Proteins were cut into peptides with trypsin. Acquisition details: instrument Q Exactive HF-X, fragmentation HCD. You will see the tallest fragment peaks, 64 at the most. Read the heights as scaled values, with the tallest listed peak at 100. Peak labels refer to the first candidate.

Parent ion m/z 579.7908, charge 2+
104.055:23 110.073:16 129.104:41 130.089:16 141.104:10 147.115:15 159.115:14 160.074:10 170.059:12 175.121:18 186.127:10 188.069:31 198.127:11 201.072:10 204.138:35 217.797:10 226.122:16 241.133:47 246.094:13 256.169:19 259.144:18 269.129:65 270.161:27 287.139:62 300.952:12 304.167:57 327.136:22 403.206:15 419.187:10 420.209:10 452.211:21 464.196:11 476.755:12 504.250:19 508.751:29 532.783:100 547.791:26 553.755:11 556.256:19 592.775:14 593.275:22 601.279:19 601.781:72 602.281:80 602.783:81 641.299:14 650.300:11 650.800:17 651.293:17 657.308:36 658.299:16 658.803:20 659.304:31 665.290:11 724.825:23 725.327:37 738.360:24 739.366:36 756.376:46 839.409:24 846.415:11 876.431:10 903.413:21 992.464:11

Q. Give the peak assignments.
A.
y1 175.121
y2 304.167
y3 419.187
y4 556.256
y5 657.308
y6 756.376
y7 903.413
y7^2 452.211
y8^2 508.751
b3 256.169
b4 403.206
y2-NH3 287.139
y6-H2O 738.360
y7-CH4SO 839.409
y7-CH4SO^2 420.209
y8-CH4SO^2 476.755
parent-CH4SO^2 547.791
immonium M 104.055
immonium H 110.073

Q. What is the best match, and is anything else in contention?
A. AAIM[Oxidation]VTHDER
Estimated probability: 99%